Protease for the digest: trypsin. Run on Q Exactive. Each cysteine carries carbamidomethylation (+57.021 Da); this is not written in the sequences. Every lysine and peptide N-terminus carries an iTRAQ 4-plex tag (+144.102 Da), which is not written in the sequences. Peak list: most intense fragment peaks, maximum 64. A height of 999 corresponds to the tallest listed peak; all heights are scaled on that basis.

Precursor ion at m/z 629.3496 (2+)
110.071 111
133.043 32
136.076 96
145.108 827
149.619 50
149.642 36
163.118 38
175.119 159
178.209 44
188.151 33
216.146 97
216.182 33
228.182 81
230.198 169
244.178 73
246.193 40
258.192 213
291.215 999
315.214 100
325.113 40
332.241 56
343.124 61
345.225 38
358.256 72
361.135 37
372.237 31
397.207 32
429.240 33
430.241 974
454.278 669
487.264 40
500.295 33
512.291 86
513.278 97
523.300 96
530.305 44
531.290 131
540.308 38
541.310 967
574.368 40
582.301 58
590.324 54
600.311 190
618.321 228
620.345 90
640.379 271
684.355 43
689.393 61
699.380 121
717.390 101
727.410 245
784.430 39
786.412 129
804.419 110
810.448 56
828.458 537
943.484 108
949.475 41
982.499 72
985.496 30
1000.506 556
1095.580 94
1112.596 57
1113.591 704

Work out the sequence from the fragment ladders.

The precursor ion (m/z 629.3496, charge 2+) has a neutral mass of 1256.685 Da.

Take water plus a proton (19.018) as the start and read the y series from the C-terminus:
y1 291.215: +272.197 = K(+144.10)
y2 454.278: +163.063 = Y
y3 541.310: +87.032 = S
y4 640.379: +99.069 = V
y5 727.410: +87.031 = S
y6 828.458: +101.048 = T
y7 943.484: +115.026 = D
y8 1000.506: +57.022 = G
Spacing between the final y ion and MH+: 257.19 = L/I with the terminal +144.10

Reading from the N-terminal end, the b series starts at a proton (1.007):
b1 258.192: +257.185 = L/I with the terminal +144.10
b2 315.214: +57.022 = G
b3 430.241: +115.027 = D
b4 531.290: +101.049 = T
b5 618.321: +87.031 = S
b6 717.390: +99.069 = V
b7 804.419: +87.029 = S
Remaining mass between the last b ion and MH+ - H2O: 435.26 = a mass that would fit K(+144.10) + Y

Peptide: IGDTSVSYK | calculated mass: 1256.686 Da. The ladders do not distinguish L from I.

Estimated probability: 0.99
Labelled peaks: Y immonium 136.076 | whole tag 145.108 | a1 230.198 | b1 258.192 | y1 291.215 | b2 315.214 | int(GDTS) 361.135 | b3 430.241 | y2 454.278 | b4-H2O 513.278 | y3-H2O 523.300 | b4 531.290 | y3 541.310 | a5 590.324 | b5-H2O 600.311 | b5 618.321 | parent-H2O^2 620.345 | y4 640.379 | a6 689.393 | b6-H2O 699.380 | b6 717.390 | y5 727.410 | b7-H2O 786.412 | b7 804.419 | y6-H2O 810.448 | y6 828.458 | y7 943.484 | b8-H2O 949.475 | y8-H2O 982.499 | y8 1000.506